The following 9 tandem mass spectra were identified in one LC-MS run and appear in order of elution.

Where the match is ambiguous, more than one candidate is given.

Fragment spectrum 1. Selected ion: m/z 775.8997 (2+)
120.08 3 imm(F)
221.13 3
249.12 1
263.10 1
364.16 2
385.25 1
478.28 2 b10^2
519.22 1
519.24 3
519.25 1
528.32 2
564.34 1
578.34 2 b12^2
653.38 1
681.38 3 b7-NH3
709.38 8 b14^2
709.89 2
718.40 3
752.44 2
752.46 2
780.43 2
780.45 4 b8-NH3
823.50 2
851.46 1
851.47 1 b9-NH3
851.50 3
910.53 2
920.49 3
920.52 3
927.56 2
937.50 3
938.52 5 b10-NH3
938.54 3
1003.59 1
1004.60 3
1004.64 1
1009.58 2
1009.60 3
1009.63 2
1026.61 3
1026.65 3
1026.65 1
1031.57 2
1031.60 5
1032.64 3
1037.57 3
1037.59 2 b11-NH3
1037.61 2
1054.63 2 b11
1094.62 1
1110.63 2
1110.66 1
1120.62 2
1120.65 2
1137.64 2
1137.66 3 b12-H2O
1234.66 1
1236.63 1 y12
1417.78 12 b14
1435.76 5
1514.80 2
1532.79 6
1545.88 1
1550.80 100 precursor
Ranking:
1. ASRVRGAVASVTFDD (prob. 0.90)
PTMs: none
Intensity explained: 57%
Bonds covered: 5 of 14

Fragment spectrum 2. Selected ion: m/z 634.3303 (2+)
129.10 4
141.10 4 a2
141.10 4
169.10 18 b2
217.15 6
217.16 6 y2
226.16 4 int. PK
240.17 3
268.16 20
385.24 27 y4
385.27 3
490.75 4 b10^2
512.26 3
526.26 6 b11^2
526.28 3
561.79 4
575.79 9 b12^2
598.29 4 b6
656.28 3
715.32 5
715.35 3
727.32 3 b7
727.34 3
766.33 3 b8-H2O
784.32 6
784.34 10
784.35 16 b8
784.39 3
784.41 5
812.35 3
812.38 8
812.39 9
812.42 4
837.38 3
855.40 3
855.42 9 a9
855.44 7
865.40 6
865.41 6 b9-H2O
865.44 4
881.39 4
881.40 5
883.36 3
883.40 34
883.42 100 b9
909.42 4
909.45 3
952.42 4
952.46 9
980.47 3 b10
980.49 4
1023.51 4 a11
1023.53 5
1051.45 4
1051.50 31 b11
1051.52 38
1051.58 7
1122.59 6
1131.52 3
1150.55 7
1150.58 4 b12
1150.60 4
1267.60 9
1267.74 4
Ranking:
1. APKGDEEGVPAVV (prob. 0.99)
PTMs: none
Intensity explained: 47%
Bonds covered: 8 of 12

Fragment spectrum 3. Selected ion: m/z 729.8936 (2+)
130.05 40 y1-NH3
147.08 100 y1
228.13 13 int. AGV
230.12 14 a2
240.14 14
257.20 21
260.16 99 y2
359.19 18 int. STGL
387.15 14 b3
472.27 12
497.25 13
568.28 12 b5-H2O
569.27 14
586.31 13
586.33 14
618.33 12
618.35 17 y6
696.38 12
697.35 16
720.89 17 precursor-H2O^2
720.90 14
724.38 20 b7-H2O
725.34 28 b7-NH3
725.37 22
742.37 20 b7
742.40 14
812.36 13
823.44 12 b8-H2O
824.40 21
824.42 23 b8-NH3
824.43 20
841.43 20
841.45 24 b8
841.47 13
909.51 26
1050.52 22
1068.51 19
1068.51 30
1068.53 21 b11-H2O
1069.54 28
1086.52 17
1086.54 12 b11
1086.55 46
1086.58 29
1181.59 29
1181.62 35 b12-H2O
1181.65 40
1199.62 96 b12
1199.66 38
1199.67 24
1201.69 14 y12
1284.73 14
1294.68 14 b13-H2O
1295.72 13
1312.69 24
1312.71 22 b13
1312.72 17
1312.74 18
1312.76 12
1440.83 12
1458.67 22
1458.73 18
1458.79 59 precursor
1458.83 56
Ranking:
1. QEEKAGVVSTGLIQ (prob. 0.99)
PTMs: none
Intensity explained: 47%
Bonds covered: 7 of 13

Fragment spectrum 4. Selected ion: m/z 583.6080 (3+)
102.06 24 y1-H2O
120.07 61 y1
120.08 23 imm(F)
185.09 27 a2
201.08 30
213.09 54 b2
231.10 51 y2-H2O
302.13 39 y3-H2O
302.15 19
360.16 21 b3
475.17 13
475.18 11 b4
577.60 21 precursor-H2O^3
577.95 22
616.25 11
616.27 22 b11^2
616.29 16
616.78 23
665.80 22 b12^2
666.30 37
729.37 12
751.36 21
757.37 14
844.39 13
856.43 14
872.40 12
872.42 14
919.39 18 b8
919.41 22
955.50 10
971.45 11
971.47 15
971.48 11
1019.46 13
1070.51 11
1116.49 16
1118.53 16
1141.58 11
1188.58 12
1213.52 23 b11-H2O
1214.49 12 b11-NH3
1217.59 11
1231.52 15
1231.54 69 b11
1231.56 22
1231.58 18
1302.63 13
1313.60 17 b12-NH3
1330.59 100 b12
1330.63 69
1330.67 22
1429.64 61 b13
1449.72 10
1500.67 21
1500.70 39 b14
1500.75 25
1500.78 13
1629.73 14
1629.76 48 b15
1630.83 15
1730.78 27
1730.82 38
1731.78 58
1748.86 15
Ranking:
1. DPFDNSSRPSQVVAET (prob. 0.99)
PTMs: none
Intensity explained: 48%
Bonds covered: 9 of 15

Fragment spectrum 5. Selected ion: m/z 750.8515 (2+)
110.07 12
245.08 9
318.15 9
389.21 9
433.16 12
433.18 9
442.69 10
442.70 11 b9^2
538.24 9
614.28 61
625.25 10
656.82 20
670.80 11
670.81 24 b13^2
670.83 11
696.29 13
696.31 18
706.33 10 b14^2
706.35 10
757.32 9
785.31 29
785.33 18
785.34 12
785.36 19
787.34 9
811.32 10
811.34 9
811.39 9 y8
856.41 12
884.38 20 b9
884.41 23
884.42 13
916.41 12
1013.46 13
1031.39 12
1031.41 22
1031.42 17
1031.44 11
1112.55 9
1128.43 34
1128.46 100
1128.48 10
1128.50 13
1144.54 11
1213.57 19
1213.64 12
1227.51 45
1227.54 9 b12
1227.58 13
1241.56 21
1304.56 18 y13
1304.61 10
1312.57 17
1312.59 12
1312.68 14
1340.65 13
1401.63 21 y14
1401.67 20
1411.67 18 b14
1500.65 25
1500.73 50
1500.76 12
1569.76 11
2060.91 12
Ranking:
1. VPGYDASGHVEDLAA (prob. 0.90)
PTMs: none
Intensity explained: 13%
Bonds covered: 7 of 14

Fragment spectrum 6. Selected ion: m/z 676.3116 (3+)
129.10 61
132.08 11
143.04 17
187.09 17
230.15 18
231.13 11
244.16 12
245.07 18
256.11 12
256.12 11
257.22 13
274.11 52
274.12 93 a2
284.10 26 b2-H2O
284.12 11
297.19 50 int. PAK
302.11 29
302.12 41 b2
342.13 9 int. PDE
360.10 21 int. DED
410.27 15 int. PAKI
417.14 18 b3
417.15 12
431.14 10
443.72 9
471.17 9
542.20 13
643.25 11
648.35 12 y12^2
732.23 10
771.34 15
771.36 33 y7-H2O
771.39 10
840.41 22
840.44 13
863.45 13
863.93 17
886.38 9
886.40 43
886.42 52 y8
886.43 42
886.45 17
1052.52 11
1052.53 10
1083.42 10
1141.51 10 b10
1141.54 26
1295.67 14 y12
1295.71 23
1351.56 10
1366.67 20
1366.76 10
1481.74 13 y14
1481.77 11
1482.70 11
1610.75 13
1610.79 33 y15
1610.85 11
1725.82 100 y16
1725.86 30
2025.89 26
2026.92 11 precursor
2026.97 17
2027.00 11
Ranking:
1. DWDEDAPAKIPDEEATKP (prob. 0.90)
PTMs: none
Intensity explained: 40%
Bonds covered: 5 of 17

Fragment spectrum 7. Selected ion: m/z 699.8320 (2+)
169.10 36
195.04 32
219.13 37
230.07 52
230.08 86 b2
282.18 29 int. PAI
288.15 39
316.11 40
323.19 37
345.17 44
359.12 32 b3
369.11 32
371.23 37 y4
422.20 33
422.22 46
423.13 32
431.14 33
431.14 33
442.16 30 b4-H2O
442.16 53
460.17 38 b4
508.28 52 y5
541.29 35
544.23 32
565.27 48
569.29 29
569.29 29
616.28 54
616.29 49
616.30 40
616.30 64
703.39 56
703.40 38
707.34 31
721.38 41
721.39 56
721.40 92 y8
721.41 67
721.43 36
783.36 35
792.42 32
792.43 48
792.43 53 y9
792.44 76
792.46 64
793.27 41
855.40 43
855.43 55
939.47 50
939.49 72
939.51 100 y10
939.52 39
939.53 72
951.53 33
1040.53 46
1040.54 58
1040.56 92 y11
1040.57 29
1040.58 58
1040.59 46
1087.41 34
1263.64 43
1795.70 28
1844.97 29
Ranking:
1. DNETFAGGVHPAIA (prob. 0.90)
PTMs: none
Intensity explained: 22%
Bonds covered: 7 of 13

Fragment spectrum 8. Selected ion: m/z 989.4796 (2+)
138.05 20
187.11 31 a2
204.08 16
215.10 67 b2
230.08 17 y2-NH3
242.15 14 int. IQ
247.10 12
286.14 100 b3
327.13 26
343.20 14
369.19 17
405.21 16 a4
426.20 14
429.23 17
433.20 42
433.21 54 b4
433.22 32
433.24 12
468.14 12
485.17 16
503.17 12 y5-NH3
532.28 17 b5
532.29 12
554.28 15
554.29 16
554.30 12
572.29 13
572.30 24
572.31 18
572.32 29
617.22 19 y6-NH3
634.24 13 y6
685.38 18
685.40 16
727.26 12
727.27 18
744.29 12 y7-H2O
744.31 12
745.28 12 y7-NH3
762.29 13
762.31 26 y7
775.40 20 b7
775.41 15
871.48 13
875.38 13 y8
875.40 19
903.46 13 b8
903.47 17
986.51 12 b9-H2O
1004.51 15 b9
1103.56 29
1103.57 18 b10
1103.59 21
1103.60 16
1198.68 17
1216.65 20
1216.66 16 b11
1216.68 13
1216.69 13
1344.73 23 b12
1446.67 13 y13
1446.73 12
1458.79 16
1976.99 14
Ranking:
1. DVAFVKDQTVIQNTDGNN (prob. 0.99)
PTMs: none
Intensity explained: 44%
Bonds covered: 10 of 17

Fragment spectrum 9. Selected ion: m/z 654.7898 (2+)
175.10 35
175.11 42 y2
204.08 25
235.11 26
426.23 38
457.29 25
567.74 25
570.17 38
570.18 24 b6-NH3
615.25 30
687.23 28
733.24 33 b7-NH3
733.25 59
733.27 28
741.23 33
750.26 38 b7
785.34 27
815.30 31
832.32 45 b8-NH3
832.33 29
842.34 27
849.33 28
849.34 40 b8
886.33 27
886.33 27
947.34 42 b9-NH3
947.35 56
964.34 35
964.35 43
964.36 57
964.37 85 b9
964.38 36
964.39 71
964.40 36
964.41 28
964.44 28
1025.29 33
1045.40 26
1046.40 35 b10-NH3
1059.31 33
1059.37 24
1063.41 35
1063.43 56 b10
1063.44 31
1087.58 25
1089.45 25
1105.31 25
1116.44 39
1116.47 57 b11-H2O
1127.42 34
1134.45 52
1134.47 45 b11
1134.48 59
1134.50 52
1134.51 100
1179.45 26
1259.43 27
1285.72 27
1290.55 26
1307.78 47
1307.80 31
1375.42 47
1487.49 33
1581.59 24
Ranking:
1. DADNNGYVDVAVG (prob. 0.90)
PTMs: none
Intensity explained: 23%
Bonds covered: 5 of 12

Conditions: The biological material was derived from Homo sapiens. Protease digestion: not performed. Instrument: TripleTOF 5600.